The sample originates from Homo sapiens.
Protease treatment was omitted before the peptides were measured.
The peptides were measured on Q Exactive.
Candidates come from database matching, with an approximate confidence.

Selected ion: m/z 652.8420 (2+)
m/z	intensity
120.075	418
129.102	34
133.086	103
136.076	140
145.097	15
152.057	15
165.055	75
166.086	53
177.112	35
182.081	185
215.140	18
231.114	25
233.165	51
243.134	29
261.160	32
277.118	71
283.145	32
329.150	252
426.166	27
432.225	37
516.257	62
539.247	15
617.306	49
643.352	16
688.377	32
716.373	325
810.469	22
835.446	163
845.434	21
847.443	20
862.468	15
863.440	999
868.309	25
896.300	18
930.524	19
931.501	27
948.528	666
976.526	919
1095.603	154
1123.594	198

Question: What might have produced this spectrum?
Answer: RPFDTVFIFY (prob. 99%)

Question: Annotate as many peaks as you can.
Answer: 136.076 -> imm Y; 182.081 -> y1; 233.165 -> internal-FI-CO; 261.160 -> internal-FI; 329.150 -> y2; 432.225 -> b7(2+); 516.257 -> b4; 617.306 -> b5; 688.377 -> y5; 716.373 -> b6; 835.446 -> a7; 845.434 -> b7-H2O; 863.440 -> b7; 948.528 -> a8; 976.526 -> b8; 1095.603 -> a9; 1123.594 -> b9

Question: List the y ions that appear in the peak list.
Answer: y1, y2 and y5.

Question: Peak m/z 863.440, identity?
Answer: mz=863.440; ion=b7; description=the first 7 residues (RPFDTVF), charge 1+